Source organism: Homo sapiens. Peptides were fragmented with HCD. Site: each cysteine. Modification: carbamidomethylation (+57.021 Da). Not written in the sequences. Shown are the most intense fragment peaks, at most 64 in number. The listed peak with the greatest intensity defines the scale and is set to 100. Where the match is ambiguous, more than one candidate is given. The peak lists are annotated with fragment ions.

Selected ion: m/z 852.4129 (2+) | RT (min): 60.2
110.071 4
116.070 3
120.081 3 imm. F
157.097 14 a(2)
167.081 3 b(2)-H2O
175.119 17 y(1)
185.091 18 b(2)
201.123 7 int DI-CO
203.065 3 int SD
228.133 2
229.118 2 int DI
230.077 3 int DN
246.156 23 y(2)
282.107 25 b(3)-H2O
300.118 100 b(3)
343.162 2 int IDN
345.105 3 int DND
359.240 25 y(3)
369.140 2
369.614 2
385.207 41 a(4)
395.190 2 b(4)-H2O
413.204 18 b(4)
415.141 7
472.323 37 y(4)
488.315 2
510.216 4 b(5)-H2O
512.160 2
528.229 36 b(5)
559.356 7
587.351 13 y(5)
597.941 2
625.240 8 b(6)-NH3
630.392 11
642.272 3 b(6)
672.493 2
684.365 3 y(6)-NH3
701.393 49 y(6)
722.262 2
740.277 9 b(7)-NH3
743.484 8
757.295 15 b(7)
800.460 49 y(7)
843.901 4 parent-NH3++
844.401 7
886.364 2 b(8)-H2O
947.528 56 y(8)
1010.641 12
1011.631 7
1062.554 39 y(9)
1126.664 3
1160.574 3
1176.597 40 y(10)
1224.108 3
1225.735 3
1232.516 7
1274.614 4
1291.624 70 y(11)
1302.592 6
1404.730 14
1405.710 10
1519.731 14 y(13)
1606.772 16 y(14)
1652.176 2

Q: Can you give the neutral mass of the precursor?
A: 1702.811 Da; that is (m/z − 1.00728) times 2.

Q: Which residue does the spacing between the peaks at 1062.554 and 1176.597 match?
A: The separation is 114.043, consistent with asparagine (N) at residue mass 114.043.

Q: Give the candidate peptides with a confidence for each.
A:
#1 PSDIDNDFVNDIIAR (prob. 0.99)

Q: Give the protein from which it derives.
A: Lysozyme g-like protein 2 (LYG2, Q86SG7), residues 189 to 203.

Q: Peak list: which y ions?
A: y1, y2, y3, y4, y5, y6, y7, y8, y9, y10, y11, y13 and y14.

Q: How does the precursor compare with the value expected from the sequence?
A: The deviation from the calculated m/z of 852.4154 is -2.9 ppm.

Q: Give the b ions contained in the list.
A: b2, b3, b4, b5, b6 and b7.